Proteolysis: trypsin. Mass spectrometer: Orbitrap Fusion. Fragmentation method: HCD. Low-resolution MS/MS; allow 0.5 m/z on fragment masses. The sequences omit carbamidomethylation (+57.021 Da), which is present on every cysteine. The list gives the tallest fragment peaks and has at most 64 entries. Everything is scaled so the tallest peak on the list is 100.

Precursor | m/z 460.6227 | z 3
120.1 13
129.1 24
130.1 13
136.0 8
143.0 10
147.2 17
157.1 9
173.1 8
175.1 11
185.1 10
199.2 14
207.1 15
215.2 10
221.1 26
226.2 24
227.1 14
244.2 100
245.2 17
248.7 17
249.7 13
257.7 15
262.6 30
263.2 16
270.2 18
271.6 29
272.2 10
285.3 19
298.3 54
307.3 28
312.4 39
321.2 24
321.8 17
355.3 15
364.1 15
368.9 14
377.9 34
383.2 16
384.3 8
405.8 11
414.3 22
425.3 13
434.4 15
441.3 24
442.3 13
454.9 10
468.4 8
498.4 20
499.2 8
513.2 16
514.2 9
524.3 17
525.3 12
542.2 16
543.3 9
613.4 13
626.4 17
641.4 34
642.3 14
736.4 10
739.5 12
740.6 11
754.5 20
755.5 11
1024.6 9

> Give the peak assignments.
y1 +K 147.2; y2 +P 244.2; y4 +GI 414.3; y5 +V 513.2; y6 +L 626.4; y7 +I 739.5; b3 +RFH 441.3; b3(2+) 221.1; b4 +T 542.2; b5 +V 641.4; b5(2+) 321.2; b6 +I 754.5; b6(2+) 377.9; b7(2+) +L 434.4; y2-H2O 226.2; b4-H2O 524.3; b6-H2O 736.4; b6-H2O(2+) 368.9; b7-H2O(2+) 425.3; a5 613.4; a1 or y1-H2O 129.1; p-H2O(3+) 454.9; imm. F 120.1; b5+i 642.3; b6+i 755.5

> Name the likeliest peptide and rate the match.
RFHTVILVGIPK
Estimated probability: 0.99

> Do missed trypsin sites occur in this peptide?
The chain stayed uncut after R1, which makes 1.

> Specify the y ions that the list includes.
y1, y2, y4, y5, y6 and y7.

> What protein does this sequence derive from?
AFG1 family ATPase (HKX05_14790, A0A7Y7QVS9, Sphingomonas sanguinis), residues 291 to 302; it is shared, with other genes numbering 5.

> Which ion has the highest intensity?
What appears at m/z 244.2 is y2, namely the last 2 residues (PK), charge 1+.